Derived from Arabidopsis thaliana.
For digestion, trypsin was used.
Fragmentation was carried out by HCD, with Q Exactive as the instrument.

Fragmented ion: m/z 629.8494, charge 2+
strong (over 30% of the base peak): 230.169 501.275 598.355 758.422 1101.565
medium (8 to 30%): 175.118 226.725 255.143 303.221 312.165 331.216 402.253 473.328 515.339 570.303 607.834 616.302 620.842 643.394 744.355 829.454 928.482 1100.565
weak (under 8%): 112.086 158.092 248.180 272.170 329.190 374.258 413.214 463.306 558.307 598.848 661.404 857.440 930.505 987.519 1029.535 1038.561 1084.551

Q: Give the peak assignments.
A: 175.118 = y1 | 272.170 = y2 | 329.190 = y3 | 501.275 = y5 | 616.302 = y6 | 744.355 = y7 | 857.440 = y8 | 928.482 = y9 | 331.216 = b1 | 402.253 = b2 | 515.339 = b3 | 643.394 = b4 | 758.422 = b5 | 829.454 = b6 | 930.505 = b7 | 987.519 = b8 | 158.092 = y1-NH3 | 255.143 = y2-NH3 | 312.165 = y3-NH3 | 413.214 = y4-NH3 | 303.221 = a1 | 374.258 = a2 | 620.842 = precursor-H2O++ | 112.086 = imm R-NH3 | 230.169 = intact tag

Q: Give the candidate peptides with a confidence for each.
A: [TMT6plex]-TAIQN[Deamidated]ATGPR (99%)

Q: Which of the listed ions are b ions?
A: b1, b2, b3, b4, b5, b6, b7 and b8.

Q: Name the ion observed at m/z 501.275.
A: m/z 501.275 is y5: the last 5 residues (ATGPR), charge 1+.